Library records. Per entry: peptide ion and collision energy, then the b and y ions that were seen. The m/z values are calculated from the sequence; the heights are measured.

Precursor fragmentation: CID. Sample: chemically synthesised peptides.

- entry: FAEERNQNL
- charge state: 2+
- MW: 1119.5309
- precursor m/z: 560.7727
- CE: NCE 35
495.225,100(b8²⁺) 902.433,54(y7) 875.401,54(b7) 773.390,32(y6)
451.720,29(y7²⁺) 488.246,28(y4) 219.113,28(b2) 644.347,22(y5)
477.198,21(b4) 246.145,19(y2) 633.299,17(b5) 747.342,14(b6)
348.155,13(b3) 973.470,11(y8) 438.204,9(b7²⁺) 989.444,4(b8)
374.175,4(b6²⁺) 374.203,4(y3) 387.199,1(y6²⁺)

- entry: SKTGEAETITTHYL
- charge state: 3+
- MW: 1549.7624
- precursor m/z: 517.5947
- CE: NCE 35
634.320,100(y5) 459.232,51(b9²⁺) 628.810,27(b12²⁺) 533.272,22(y4)
710.341,20(b13²⁺) 424.729,14(y7²⁺) 703.326,13(b7) 747.404,12(y6)
216.134,11(b2) 374.203,11(b4) 374.205,11(y6²⁺) 509.756,10(b10²⁺)
804.373,9(b8) 402.690,9(b8²⁺) 317.663,8(y5²⁺) 295.165,7(y2)
432.224,7(y3) 489.251,6(y8²⁺) 668.325,6(y12²⁺) 503.246,5(b5)
848.451,4(y7) 352.167,4(b7²⁺) 560.280,4(b11²⁺) 574.283,4(b6)
589.290,3(y10²⁺) 917.457,3(b9) 732.372,1(y13²⁺) 267.140,1(y4²⁺)
252.127,1(b5²⁺) 159.095,1(b3²⁺) 524.769,1(y9²⁺) 977.494,1(y8)
1018.505,1(b10) 1048.531,1(y9) 1177.573,1(y10)

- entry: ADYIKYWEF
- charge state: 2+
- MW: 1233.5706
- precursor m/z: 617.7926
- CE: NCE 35
1069.499,100(b8) 772.366,57(y5) 524.761,46(y7²⁺) 940.456,42(b7)
535.253,35(b8²⁺) 463.219,29(b4) 350.135,29(b3) 885.451,27(y6)
1048.514,18(y7) 754.377,16(b6) 644.271,15(y4) 591.314,12(b5)
481.208,11(y3) 295.129,11(y2) 187.071,3(b2) 582.274,2(y8²⁺)
296.160,2(b5²⁺) 1163.541,1(y8) 443.229,1(y6²⁺)

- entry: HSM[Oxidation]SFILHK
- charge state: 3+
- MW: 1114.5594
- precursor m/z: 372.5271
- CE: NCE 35
510.340,100(y4) 397.256,85(y3) 459.166,55(b4) 606.234,36(b5)
303.621,20(b5²⁺) 485.234,17(b8²⁺) 255.674,16(y4²⁺) 284.172,14(y2)
230.086,12(b4²⁺) 489.758,11(y8²⁺) 329.208,8(y5²⁺) 147.113,8(y1)
719.318,8(b6) 199.132,7(y3²⁺) 832.402,7(b7) 657.408,5(y5)
225.098,5(b2) 446.241,2(y7²⁺) 744.440,2(y6) 186.570,1(b3²⁺)
113.053,1(b2²⁺) 372.134,1(b3) 372.724,1(y6²⁺) 891.476,1(y7)

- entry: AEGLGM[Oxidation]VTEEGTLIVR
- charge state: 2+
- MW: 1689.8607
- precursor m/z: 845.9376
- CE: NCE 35
1017.557,100(y9) 658.425,46(y6) 1320.683,44(y12) 745.898,44(y14²⁺)
1116.626,40(y10) 787.467,39(y7) 916.510,36(y8) 387.271,23(y3)
674.318,20(b7) 717.387,20(y13²⁺) 500.355,16(y4) 1263.661,15(y11)
1033.451,15(b10) 1304.604,14(b13) 1417.688,12(b14) 775.365,11(b8)
601.403,11(y5) 575.249,10(b6) 274.187,10(y2) 904.408,10(b9)
1516.756,9(b15) 1191.520,6(b12) 1090.472,5(b11) 810.419,5(y15²⁺)
660.845,4(y12²⁺) 371.193,3(b4) 258.108,3(b3) 1490.788,2(y14)
632.334,2(y11²⁺) 428.214,2(b5) 509.282,1(y9²⁺) 1433.767,1(y13)